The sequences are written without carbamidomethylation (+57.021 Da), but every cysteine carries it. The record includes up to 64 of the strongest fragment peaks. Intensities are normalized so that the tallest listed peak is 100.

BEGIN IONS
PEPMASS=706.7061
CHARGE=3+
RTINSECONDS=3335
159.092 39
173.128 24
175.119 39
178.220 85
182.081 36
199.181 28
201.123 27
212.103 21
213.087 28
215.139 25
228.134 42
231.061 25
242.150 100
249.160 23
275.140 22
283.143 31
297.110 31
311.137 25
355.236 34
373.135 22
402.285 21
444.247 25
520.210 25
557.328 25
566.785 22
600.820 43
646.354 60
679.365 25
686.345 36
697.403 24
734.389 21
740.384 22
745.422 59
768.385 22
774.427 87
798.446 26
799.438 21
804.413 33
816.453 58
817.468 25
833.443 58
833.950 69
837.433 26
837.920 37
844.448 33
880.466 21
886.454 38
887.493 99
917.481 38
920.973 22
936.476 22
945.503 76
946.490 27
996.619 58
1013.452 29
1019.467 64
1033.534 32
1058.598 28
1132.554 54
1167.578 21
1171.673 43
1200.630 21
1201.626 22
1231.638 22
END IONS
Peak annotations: 242.150: int(VAA); 355.236: int(LVAA); 373.135: b3; 402.285: y3; 444.247: y8²⁺; 520.210: b4; 566.785: b9²⁺; 646.354: y5; 679.365: y12²⁺; 745.422: y6; 798.446: y7-H2O; 799.438: y7-NH3; 816.453: y7; 887.493: y8; 1019.467: b8; 1132.554: b9; 1231.638: b10
Interpretation: (+27.99)-ESQFLKEELVAAVEDVRK 0.40; alternatively ES(+27.99)QFLKEELVAAVEDVRK 0.35
The peaks do not settle the modification site.

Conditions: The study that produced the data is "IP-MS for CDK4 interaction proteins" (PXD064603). Organism: Homo sapiens. Experimental condition: strain: HEK-293T; material: cells; genotype: Flag-CDK4 overexpression; treatment: anti-Flag immunoprecipitation; time: 48 h after transfection; extract: Flag M2-agarose pull-down, SDS-PAGE. Proteolysis: trypsin. Note that the data were acquired on Orbitrap Fusion Lumos with HCD fragmentation.